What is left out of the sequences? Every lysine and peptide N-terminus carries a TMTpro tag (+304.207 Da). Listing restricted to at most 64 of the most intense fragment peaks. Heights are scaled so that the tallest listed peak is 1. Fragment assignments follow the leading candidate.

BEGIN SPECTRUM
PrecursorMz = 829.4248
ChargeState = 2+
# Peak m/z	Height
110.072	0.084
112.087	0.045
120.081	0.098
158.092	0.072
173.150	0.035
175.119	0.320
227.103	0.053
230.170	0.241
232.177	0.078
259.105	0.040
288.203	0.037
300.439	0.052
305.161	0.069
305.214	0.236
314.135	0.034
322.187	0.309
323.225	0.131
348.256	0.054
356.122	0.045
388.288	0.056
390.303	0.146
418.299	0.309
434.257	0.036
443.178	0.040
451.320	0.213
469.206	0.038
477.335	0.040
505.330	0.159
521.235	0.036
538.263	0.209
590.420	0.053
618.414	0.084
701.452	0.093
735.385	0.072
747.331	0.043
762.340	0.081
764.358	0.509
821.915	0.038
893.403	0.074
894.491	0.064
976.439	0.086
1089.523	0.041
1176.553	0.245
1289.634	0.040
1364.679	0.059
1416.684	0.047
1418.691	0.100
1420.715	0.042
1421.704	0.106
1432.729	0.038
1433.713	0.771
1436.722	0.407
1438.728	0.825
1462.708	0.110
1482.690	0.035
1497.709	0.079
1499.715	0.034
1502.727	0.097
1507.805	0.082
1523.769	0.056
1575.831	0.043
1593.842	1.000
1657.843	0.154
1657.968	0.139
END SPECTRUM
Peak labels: 175.12: y1+ +R; 322.19: y2+ +F; 538.26: y4+ +SE; 764.36: y6+ +PE; 893.40: y7+ +E; 418.30: b1+ +L; 505.33: b2+ +S; 618.41: b3+ +L; 894.49: b5+ +M[Oxidation]E; 158.09: y1-NH3+; 305.16: y2-NH3+; 521.24: y4-NH3+; 747.33: y6-NH3+; 976.44: y8-CH4SO+; 1089.52: y9-CH4SO+; 1176.55: y10-CH4SO+; 701.45: b4-CH4SO+; 390.30: a1+; 477.34: a2+; 590.42: a3+; 1657.84: parent+; 314.14: int PES; 443.18: int EPES; 112.09: R-NH3 immonium; 120.08: F immonium; 305.21: tag ion
Candidate sequences: {"LSLM[Oxidation]EPESEFR": "very high, 99%"}
Chemical formula: C66[13C]7H117N15[15N]2O24S
Theoretical neutral mass: 1656.8354 Da
Precursor error: -0.2 ppm
Share of listed intensity explained: 39%
Bonds covered: 8 of 10
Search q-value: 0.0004
Organism: Homo sapiens
Neutral mass: 1656.835 Da
Order not fixed by the main ion series: P6-E7, S8-E9

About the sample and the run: Derived from Homo sapiens. The digest was prepared with trypsin. The mass spectrometer was Q Exactive HF-X. The software merged each recognised isotope cluster into one peak at charge 1.